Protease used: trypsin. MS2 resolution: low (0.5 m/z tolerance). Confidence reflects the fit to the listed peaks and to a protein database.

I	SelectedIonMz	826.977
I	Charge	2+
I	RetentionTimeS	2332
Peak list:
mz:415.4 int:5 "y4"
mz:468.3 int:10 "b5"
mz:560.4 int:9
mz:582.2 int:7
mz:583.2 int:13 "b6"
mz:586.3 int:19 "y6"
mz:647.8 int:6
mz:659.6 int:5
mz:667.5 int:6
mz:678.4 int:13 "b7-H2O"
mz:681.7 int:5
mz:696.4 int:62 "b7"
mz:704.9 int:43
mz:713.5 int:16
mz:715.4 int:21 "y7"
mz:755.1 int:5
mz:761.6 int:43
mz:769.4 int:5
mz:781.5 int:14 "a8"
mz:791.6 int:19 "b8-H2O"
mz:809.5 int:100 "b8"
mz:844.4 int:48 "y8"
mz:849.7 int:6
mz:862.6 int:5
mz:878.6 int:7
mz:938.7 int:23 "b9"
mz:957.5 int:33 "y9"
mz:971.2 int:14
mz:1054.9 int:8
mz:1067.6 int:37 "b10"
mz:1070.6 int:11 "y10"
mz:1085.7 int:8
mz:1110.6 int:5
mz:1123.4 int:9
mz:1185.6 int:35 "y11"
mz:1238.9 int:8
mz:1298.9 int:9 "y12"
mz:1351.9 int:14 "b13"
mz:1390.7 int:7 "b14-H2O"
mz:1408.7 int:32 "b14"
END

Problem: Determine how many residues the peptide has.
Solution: Peptide length = 16 residues.

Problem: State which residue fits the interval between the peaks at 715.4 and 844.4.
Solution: Difference 129.0, in line with glutamate (E) (residue mass 129.0).

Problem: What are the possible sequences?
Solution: GLALLDLIEEGNLGLI - 0.99

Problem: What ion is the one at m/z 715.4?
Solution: The ion at m/z 715.4 is y7, corresponding to the last 7 residues (EGNLGLI), charge 1+.

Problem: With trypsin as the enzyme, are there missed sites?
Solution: None were missed.